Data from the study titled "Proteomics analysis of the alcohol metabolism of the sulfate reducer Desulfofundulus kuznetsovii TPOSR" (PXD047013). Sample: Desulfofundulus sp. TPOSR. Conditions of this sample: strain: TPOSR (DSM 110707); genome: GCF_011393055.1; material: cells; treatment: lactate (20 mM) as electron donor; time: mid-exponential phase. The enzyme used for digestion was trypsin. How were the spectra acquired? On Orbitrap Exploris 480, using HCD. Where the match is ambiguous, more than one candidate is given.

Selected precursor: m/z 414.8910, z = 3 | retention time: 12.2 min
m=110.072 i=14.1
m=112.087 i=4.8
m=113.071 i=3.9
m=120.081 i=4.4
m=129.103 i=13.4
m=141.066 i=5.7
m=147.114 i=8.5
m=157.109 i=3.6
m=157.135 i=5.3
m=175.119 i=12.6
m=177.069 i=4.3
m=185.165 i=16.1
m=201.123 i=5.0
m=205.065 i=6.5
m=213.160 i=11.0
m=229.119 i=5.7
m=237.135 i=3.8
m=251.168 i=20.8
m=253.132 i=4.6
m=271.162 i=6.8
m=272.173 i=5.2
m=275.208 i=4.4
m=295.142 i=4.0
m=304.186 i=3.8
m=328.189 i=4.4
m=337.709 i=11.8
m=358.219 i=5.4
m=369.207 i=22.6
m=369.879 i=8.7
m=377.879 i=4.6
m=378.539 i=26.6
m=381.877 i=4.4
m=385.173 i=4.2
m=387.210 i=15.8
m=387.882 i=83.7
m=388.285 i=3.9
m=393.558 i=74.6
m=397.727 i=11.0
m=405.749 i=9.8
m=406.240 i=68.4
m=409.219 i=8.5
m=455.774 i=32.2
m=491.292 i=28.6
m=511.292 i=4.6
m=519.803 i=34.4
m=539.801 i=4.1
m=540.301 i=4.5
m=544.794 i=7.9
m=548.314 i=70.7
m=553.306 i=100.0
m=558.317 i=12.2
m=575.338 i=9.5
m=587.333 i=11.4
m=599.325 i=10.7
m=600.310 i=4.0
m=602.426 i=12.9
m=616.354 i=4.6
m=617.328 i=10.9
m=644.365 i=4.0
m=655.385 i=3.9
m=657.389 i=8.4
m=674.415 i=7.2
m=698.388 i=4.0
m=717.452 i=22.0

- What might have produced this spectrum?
  M[+15.9949]GGAVHVFRPR 0.99

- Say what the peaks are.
  110.072: H immonium, 112.087: R-NH3 immonium, 120.081: F immonium, 141.066: b2-CH4SO+, 157.109: y1-H2O+, 175.119: y1+, 177.069: a2+, 205.065: b2+, 272.173: y2+, 337.709: y5++, 393.558: precursor-CH4SO+++, 397.727: y6-NH3++, 406.240: y6++, 409.219: precursor-NH3+++, 455.774: y7++, 491.292: y8++, 511.292: y9-NH3++, 519.803: y9++, 539.801: y10-NH3++, 540.301: y10-NH3++ isotope, 548.314: y10++, 558.317: y4-NH3+, 575.338: y4+, 657.389: y5-NH3+, 674.415: y5+

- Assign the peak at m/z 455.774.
  m/z 455.774 is labelled y7++, which refers to the last 7 residues (VHVFRPR), charge 2+.

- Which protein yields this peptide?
  Adenylyl-sulfate reductase subunit alpha (aprA, A0A6N7ITY8, Desulfofundulus thermobenzoicus), residues 200 to 210 (shared; other genes: 2).

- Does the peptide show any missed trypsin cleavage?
  The peptide contains none.